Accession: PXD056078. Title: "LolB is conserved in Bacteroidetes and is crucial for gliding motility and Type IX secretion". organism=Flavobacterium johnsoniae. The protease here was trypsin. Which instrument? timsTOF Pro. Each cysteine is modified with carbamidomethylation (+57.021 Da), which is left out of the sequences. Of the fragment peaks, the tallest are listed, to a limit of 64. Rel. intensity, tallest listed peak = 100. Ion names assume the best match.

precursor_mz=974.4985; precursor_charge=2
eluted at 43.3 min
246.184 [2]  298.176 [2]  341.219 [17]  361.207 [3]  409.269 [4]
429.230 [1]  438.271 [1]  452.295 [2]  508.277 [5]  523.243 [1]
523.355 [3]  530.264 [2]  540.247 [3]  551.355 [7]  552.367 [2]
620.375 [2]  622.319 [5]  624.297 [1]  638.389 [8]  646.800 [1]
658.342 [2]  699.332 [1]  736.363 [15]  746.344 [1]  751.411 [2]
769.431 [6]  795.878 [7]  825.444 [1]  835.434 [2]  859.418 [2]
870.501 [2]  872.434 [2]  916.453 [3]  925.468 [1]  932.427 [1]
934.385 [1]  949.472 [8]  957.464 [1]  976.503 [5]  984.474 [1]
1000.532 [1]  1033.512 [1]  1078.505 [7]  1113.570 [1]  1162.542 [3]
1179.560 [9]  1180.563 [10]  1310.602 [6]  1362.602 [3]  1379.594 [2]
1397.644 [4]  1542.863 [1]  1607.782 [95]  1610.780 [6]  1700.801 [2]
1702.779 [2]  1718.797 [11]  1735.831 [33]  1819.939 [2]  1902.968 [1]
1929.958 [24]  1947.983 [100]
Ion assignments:
m/z 246.184: y2
m/z 361.207: y3
m/z 508.277: y4
m/z 622.319: y5
m/z 736.363: y6
m/z 835.434: y7
m/z 949.472: y8
m/z 1078.505: y9
m/z 1179.560: y10
m/z 1310.602: y11
m/z 1397.644: y12
m/z 699.332: y12++
m/z 1607.782: y14
m/z 1735.831: y15
m/z 341.219: b3
m/z 438.271: b4
m/z 551.355: b5
m/z 638.389: b6
m/z 769.431: b7
m/z 1113.570: b10
m/z 1702.779: b15
m/z 1162.542: y10-NH3
m/z 646.800: y11-H2O++
m/z 795.878: y14-NH3++
m/z 1718.797: y15-NH3
m/z 859.418: y15-H2O++
m/z 916.453: y16-NH3++
m/z 620.375: b6-H2O
m/z 751.411: b7-H2O
m/z 1947.983: precursor
m/z 298.176: internal-PLS
m/z 530.264: internal-PLSMT
m/z 1180.563: y10 isotope
Match: VLQPLSMTENVNNFDVK
Certainty: 99%
PTMs: none | Chemical formula: C85H138N22O28S | Theoretical neutral mass: 1946.9772 Da | Precursor error: +2.7 ppm | Intensity explained: 83% | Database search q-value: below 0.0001 | Species: Flavobacterium johnsoniae